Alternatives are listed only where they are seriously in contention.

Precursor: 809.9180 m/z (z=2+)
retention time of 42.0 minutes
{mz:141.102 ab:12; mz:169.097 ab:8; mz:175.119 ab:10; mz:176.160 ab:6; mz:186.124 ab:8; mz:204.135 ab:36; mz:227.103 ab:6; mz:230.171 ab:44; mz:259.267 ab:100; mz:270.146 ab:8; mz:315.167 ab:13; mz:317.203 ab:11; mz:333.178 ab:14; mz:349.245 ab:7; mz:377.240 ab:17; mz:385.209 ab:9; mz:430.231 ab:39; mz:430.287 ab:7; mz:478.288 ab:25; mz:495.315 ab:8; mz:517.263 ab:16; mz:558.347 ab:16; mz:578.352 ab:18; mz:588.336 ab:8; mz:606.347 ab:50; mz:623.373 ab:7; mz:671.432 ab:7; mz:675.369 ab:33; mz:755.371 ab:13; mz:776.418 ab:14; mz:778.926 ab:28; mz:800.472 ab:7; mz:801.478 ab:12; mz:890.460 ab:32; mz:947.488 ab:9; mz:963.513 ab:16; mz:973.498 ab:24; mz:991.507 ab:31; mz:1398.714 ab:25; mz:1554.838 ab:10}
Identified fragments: 175.119 = y1, 317.203 = b1, 430.287 = b2, 558.347 = b3, 671.432 = b4, 800.472 = b5, 755.371 = y7-CH4SO, 230.171 = whole tag
Suggested sequence: (tmt)-SIQLEPM(ox)PSSER
Confidence: probable, 90%
Modified residues: a TMT 6/10/11-plex tag on the N-terminus and oxidation on M7; Error: -1.3 ppm; Backbone bonds with an ion: 6 of 11; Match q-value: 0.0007; Source protein: RNA-binding protein KhpB (khpB, Q01620); Location: 163-174; Organism: Bacillus subtilis; Precursor neutral mass: 1617.821 Da

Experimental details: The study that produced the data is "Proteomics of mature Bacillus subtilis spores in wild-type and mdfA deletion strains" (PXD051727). The analysed material came from Bacillus subtilis PY79. Sample details: strain: PY79; material: mature spores; extract: high pH reversed-phase peptide fraction; fraction: 3. Peptides were produced with trypsin as the protease. Source instrument: Orbitrap Fusion.